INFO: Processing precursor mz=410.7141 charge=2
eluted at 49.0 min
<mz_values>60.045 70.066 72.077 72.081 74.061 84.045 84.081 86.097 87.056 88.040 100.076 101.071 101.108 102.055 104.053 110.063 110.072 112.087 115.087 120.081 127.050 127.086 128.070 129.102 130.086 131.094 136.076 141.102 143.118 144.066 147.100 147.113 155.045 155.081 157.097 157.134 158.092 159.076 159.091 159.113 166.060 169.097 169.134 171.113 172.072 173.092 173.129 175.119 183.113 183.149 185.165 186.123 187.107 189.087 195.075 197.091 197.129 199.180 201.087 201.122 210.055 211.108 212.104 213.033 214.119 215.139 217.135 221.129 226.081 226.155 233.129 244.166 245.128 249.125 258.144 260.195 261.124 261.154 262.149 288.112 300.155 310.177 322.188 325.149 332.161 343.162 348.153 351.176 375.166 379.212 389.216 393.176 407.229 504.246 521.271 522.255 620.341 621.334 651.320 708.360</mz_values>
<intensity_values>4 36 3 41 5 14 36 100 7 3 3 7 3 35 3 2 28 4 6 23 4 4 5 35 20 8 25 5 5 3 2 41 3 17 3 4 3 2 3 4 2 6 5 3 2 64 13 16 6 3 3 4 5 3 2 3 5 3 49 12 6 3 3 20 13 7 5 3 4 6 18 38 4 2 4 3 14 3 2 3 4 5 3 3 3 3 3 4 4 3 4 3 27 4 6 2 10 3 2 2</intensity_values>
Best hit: AEVNP(ox)FK (confidence 25%)
Neutral mass: 819.414 Da
Fragment annotation:
70.07  immonium P
72.08  immonium V
84.05  immonium E-H2O
84.08  immonium K-NH3
87.06  immonium N
101.11  immonium K
102.06  immonium E
120.08  immonium F
129.10  y1-H2O
130.09  y1-NH3
147.11  y1
173.09  a2
201.09  b2
300.16  b3
325.15  int(EVN-H2O)
343.16  int(EVN)
375.17  int(NP(ox)F)
389.22  y3-H2O
407.23  y3
504.25  y4-NH3
521.27  y4
620.34  y5

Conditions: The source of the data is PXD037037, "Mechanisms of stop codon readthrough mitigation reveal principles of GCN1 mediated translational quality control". Organisms in this study: Caenorhabditis elegans and Homo sapiens. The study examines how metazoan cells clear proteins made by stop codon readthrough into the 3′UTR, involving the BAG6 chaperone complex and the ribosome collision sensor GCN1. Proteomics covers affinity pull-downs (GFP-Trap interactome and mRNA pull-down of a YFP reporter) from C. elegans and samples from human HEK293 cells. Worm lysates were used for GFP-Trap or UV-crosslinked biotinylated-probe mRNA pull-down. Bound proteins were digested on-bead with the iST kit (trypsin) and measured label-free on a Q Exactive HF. Enzyme: trypsin. Instrument: Q Exactive HF (fragmentation by HCD).